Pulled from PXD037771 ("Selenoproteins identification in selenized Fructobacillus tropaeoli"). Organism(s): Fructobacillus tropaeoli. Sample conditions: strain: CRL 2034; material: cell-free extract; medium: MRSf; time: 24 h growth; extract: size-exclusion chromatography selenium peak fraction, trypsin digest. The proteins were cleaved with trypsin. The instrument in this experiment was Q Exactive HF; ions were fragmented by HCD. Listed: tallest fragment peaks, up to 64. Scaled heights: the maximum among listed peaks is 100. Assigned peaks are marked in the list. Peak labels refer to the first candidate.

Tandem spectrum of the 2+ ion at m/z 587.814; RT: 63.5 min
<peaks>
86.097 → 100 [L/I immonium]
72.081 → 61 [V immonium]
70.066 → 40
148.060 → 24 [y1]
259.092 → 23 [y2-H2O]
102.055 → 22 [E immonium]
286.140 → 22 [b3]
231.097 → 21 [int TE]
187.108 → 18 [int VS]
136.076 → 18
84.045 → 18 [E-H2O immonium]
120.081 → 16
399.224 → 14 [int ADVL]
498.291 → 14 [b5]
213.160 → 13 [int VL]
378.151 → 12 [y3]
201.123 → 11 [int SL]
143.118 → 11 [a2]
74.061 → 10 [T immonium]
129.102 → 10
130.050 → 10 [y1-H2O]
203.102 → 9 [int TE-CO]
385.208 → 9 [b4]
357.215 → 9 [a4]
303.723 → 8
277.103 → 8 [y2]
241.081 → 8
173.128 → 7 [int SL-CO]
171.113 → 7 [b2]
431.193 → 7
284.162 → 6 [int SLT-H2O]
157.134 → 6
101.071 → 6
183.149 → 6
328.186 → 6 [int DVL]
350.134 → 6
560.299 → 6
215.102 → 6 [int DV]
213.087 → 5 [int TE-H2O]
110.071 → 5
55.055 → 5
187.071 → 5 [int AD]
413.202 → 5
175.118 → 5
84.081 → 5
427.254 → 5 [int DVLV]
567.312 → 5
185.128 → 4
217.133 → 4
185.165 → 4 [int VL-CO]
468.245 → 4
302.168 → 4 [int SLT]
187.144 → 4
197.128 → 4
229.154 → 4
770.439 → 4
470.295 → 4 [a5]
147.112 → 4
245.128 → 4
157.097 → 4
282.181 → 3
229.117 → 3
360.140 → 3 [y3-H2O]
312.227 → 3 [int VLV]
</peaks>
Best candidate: VADVLVSLTEE - 0.99
Calculated monoisotopic mass: 1173.6129 Da
Explained intensity: 70%
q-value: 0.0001
Protein: Putative gluconeogenesis factor (FTRO_0060380, A0A3F3H4D4)
Residues: 311-321
Residues whose order the peaks leave open: V1-A2, V6-L8